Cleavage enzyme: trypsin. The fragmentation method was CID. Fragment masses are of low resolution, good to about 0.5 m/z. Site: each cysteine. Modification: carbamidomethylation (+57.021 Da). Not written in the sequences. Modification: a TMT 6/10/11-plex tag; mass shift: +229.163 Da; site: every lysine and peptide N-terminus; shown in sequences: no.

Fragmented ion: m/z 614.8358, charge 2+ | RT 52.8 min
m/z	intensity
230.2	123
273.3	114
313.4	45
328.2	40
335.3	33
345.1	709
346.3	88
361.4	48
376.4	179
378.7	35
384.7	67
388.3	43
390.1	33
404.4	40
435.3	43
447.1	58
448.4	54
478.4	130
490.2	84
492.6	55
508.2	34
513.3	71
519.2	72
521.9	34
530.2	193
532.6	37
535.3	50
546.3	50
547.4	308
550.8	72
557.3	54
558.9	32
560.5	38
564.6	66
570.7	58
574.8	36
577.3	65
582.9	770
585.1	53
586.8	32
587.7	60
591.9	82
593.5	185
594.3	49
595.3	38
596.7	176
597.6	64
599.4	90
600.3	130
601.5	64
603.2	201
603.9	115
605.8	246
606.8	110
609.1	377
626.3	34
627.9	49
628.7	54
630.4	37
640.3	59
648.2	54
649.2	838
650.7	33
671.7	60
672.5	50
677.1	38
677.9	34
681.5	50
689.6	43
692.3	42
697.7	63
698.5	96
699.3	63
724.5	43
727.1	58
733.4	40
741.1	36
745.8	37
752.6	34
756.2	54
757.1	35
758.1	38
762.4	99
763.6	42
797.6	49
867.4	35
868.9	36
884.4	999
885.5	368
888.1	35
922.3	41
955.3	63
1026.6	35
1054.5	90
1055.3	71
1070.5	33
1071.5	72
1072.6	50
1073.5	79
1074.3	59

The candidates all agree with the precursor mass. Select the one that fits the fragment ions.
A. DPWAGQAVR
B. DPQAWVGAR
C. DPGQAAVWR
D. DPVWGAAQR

The peptide is DPWAGQAVR (A).

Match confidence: 98%
Fragment annotation: 328.2 [y_3-NH3], 345.1 [y_3 or b_1], 530.2 [y_5], 600.3 [a_3], 605.8 [precursor-H2O++], 884.4 [y_8], 885.5 [y_8 M+1], 1054.5 [b_8]